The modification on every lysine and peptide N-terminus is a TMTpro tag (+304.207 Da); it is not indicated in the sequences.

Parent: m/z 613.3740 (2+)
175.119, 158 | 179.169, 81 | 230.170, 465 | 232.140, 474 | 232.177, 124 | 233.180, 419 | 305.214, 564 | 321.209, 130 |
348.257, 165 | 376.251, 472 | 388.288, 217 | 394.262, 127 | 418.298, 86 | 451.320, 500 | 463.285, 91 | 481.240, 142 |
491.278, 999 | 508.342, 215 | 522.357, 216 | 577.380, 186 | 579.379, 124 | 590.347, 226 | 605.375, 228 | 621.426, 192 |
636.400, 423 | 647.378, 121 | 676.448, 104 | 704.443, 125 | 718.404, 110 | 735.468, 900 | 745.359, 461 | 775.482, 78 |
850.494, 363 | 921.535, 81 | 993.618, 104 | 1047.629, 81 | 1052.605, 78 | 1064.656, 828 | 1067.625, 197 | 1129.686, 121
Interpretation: AN(+0.98)VGAGK
Match confidence: 0.99
Other possibilities: none
Formula: C41[13C]14H94N10[15N]4O16
Theoretical neutral mass: 1224.7323 Da
Mass error: +0.9 ppm
Explained intensity: 48%
Bonds covered: 6 of 6
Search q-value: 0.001
Neutral mass: 1224.733 Da
Stretches of unproven order: none
Peak labels:
| m/z | ion |
|---|---|
| 451.320 | y1 |
| 508.342 | y2 |
| 579.379 | y3 |
| 636.400 | y4 |
| 735.468 | y5 |
| 850.494 | y6 |
| 376.251 | b1 |
| 491.278 | b2 |
| 590.347 | b3 |
| 718.404 | b5 |
| 348.257 | a1 |
| 463.285 | a2 |
| 305.214 | whole tag |

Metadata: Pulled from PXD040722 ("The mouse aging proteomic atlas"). Species: Mus musculus. Digest: trypsin. The spectra were recorded on Orbitrap Fusion Lumos.